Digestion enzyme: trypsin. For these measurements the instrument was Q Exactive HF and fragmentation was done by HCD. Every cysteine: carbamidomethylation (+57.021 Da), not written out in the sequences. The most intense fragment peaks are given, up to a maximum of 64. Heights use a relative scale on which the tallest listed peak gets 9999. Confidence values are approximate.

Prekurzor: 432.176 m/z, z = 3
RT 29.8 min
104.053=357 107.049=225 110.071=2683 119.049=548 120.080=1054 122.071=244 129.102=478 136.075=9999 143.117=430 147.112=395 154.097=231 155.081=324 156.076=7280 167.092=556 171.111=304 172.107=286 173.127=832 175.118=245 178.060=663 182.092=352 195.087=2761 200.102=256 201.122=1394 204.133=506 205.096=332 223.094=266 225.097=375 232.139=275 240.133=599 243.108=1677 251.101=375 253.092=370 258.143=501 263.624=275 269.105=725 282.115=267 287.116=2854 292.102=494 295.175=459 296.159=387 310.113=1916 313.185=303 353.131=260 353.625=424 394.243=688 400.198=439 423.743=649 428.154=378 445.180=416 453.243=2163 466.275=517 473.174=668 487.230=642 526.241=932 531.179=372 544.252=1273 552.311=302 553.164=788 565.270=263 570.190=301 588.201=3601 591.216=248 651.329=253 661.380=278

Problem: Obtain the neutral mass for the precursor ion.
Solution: 1293.506 Da, from (m/z − 1.00728) × 3.

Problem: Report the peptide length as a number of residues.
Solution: Its length is 11 residues.

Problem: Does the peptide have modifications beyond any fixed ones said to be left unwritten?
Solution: None to report.

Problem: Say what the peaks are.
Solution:
mz,ion
104.05,imm(M)
110.07,imm(H)
136.08,imm(Y)
156.08,y1
167.09,a2
173.13,int SI-CO
195.09,b2
201.12,int SI
225.10,int HD-CO
240.13,int GSI-H2O
253.09,int HD
258.14,int GSI
263.62,y5-H2O²⁺
269.11,y2-H2O
282.12,a3
287.12,y2
292.10,b3-H2O
310.11,b3
400.20,y3
445.18,a4
473.17,b4
487.23,y4
526.24,y5-H2O
531.18,int HDYD
544.25,y5
570.19,b5-H2O
588.20,b5

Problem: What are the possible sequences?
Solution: GHDYDYGSIMH
Probability: 99%
Competing matches: n/a

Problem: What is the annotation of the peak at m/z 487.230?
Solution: At m/z 487.230: y4, corresponding to the last 4 residues (SIMH), charge 1+.

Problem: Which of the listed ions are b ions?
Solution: b2, b3, b4 and b5.

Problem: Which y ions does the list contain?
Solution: y1, y2, y3, y4 and y5.